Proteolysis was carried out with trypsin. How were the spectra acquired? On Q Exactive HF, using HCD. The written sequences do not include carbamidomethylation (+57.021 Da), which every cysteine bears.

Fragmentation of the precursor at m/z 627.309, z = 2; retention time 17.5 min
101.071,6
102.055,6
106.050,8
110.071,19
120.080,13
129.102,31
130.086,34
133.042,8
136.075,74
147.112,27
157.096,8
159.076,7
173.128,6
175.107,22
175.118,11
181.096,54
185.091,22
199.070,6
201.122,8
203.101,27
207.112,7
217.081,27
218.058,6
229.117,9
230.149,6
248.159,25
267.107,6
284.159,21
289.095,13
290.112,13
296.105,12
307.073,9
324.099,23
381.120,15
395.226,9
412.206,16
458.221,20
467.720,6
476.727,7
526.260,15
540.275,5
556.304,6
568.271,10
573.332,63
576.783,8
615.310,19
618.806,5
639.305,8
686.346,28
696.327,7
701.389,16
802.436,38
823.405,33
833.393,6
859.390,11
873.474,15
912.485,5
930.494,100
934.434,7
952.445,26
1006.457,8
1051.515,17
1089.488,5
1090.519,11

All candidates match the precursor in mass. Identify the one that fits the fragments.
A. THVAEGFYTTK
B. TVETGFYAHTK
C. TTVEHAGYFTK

Candidate C. For the b and y ions, the match counts are 4 for A, 7 for B and 18 for C.

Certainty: 99%
Fragment assignments:
102.055	imm E
110.071	imm H
120.080	imm F
129.102	y1-H2O
130.086	y1-NH3
136.075	imm Y
147.112	y1
173.128	TV-CO internal
175.107	a2
185.091	b2-H2O
201.122	TV internal
203.101	b2
229.117	VE internal
230.149	y2-H2O
248.159	y2
267.107	EH internal
284.159	b3-H2O
395.226	y3
412.206	y7²⁺
467.720	y8-H2O²⁺
476.727	y8²⁺
526.260	y9²⁺
540.275	y4-H2O
568.271	b5
576.783	y10²⁺
615.310	y5
639.305	b6
686.346	y6
696.327	b7
823.405	y7
859.390	b8
934.434	y8-H2O
952.445	y8
1006.457	b9
1051.515	y9
1089.488	b10-H2O